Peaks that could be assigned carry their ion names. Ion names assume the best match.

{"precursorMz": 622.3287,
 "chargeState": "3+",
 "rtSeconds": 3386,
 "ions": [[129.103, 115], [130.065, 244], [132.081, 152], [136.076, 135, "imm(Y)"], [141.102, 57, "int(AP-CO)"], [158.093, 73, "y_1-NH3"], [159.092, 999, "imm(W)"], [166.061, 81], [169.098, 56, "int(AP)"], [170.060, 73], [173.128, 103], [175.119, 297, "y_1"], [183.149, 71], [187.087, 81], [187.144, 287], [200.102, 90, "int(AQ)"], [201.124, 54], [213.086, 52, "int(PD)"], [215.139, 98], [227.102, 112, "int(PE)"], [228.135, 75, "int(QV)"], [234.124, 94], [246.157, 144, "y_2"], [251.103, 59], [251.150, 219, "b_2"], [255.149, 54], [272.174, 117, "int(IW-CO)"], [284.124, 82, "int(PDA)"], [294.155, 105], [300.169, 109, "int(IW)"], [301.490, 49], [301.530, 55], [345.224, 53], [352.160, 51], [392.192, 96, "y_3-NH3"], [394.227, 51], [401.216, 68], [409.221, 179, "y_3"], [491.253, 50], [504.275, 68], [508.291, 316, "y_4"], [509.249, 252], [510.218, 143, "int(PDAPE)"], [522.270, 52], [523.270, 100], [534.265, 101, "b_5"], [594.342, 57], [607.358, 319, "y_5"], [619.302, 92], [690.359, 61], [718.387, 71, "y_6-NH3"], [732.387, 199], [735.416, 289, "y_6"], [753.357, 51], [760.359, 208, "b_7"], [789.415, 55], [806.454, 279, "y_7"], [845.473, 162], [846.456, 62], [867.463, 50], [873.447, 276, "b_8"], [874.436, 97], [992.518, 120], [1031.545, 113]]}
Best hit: IHPDAPEIWAQVVYAR (prob. 0.99)
Theoretical neutral mass: 1863.9632 Da; Precursor error: +0.6 ppm; Bonds covered: 11 of 15; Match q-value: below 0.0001; Protein: Glycerol-3-phosphate dehydrogenase/oxidase (OGH68_06955, A0ABY6I2M0); Residues: 487-502; Organism: Streptomyces peucetius; Stretches of unproven order: I1-H2, P3-A5, P6-E7

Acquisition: Origin (species): Streptomyces peucetius subsp. caesius. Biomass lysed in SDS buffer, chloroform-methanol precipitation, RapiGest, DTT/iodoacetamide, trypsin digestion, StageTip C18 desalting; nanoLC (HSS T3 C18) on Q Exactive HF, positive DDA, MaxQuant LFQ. Peptides were produced with trypsin as the protease. Instrument: Q Exactive HF (fragmentation by HCD).